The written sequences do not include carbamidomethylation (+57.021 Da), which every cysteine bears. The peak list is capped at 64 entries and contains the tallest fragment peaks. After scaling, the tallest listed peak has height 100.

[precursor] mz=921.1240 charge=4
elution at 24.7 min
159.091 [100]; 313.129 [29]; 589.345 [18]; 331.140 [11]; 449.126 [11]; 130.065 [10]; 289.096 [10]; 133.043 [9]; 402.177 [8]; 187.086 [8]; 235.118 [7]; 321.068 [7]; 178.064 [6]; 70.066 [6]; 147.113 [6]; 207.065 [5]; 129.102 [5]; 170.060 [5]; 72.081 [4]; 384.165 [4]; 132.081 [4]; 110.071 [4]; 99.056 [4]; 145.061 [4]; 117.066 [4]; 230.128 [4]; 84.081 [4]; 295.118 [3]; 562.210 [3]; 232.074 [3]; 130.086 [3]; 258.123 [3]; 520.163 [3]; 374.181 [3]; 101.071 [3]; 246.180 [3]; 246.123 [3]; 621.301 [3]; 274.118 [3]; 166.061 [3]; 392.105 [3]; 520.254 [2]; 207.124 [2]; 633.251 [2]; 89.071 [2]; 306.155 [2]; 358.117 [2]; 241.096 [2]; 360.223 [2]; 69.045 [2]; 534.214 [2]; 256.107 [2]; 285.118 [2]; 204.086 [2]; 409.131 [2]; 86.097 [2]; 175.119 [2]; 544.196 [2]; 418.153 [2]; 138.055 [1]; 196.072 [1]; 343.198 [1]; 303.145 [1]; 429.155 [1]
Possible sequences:
#1 GSWACCQLPHAVCCEDRQHCCPAGYTCNVK - fairly high, 90%
Modified residues: only the fixed ones
Monoisotopic mass: 3680.4717 Da
From protein: Progranulin (Grn, P28798)
Precursor neutral mass: 3680.467 Da
Assignments:
* 70.07 = imm(P)
* 72.08 = imm(V)
* 84.08 = imm(K-NH3)
* 86.10 = imm(L/I)
* 101.07 = imm(Q)
* 110.07 = imm(H)
* 117.07 = a2
* 129.10 = y1-H2O
* 130.09 = y1-NH3
* 133.04 = imm(C(cam))
* 145.06 = b2
* 147.11 = y1
* 159.09 = imm(W)
* 207.12 = PH-CO internal
* 230.13 = WA-CO internal
* 232.07 = AC internal
* 235.12 = PH internal
* 246.12 = SW-CO internal
* 246.18 = y2
* 256.11 = SW-H2O internal
* 258.12 = WA internal
* 274.12 = SW internal
* 289.10 = CQ internal
* 303.15 = a3
* 306.16 = PHA internal
* 313.13 = b3-H2O
* 321.07 = CC internal
* 331.14 = b3
* 343.20 = y3-NH3
* 360.22 = y3
* 374.18 = a4
* 384.17 = b4-H2O
* 392.11 = ACC internal
* 402.18 = b4
* 418.15 = WAC internal
* 449.13 = CCQ internal
* 520.16 = ACCQ internal
* 520.25 = y4
* 534.21 = a5
* 544.20 = b5-H2O
* 562.21 = b5
* 621.30 = y5

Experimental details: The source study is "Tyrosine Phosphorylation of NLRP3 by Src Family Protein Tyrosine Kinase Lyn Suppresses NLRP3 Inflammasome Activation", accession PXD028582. The material is from Mus musculus. Proteolysis: trypsin. The experiment used Q Exactive HF as its mass spectrometer.